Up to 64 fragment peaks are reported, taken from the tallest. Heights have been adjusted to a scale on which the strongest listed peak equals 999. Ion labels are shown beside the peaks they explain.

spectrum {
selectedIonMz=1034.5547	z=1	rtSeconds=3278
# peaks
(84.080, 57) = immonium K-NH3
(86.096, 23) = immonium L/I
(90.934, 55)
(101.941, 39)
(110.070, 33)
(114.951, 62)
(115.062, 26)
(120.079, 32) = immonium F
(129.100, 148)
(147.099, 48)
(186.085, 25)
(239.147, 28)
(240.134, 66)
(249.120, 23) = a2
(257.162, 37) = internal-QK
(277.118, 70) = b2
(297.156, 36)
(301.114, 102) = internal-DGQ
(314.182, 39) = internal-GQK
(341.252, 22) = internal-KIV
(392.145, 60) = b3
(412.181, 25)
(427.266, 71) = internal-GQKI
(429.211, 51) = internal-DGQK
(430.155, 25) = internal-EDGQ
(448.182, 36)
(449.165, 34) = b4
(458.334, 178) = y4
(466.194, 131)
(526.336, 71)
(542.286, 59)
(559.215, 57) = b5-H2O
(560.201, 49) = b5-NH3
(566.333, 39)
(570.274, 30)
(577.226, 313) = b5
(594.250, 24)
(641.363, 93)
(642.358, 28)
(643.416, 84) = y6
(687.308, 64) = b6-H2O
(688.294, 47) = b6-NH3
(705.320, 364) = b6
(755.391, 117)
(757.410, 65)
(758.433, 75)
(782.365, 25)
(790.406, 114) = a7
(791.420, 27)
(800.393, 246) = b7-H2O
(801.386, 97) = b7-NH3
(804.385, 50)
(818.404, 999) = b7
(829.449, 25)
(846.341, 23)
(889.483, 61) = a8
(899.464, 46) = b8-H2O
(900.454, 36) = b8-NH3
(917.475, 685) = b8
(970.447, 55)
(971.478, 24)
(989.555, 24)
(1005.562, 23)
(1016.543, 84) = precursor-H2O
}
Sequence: FEDGQKIVV
P(correct): 99%
Molecular formula: C47H75N11O15
Precursor error: +2.9 ppm
Bonds covered: 7 of 8
Taxon: Homo sapiens
Residues the ladder does not order: F1-E2

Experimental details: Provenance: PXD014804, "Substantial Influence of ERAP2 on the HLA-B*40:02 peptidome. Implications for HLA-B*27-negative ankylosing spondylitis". Source species: Homo sapiens. Recorded for this sample: strain: HMy2.C1R transfected with HLA-B*40:02; material: B lymphoblastoid cells; extract: HLA class I-bound peptides (W6/32 immunoaffinity, acid elution). Keep in mind that nobody digested this sample with a protease before measuring it. Instrument: Q Exactive; fragmentation: HCD.